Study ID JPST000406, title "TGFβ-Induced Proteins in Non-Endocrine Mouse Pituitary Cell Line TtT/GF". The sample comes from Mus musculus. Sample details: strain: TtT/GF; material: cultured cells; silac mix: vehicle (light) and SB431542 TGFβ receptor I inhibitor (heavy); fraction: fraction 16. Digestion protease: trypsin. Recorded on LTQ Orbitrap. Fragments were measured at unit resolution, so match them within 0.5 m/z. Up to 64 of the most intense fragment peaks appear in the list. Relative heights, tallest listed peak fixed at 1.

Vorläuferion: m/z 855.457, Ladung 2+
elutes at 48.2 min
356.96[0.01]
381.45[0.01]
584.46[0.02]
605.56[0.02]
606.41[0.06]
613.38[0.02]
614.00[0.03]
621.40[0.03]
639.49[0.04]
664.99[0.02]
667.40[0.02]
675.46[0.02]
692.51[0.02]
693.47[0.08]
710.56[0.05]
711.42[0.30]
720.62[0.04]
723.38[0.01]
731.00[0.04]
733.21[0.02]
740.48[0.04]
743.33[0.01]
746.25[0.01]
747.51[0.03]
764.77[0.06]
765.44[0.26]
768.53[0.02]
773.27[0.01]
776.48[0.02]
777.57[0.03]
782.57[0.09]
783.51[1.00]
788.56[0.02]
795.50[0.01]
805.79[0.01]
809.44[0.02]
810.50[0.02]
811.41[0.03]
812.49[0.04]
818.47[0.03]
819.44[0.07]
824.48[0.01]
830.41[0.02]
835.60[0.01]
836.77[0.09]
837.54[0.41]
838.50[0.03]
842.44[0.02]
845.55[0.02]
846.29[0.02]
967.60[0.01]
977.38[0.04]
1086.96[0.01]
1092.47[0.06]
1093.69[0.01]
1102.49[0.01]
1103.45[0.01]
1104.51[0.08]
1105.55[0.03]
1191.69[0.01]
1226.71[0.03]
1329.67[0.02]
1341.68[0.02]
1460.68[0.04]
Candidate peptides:
  GVIVDK(+6.02)DFSHPQMPK(+6.02) 0.99
Mods: a heavy SILAC label on K6 and a heavy SILAC label on K15
Elemental formula: C64[13C]12H120N20O22S
Calculated mass: 1708.9009 Da
Matched intensity: 13%
Backbone bonds with an ion: 7 of 14
Protein match: T-complex protein 1 subunit epsilon (Cct5, P80316)
Species: Mus musculus
Neutral mass: 1708.899 Da
Residues the ladder does not order: G1-V2, I3-D5, F8-H10, P11-Q12, P14-K15
Explained peaks: y5 606.41; y10++ 614.00; b7 733.21; y13++ 777.57; y7-H2O 812.49; y8 977.38; y9 1092.47; b10 1104.51; b10 M+1 1105.55; y10 1226.71; b12 1329.67; b13 1460.68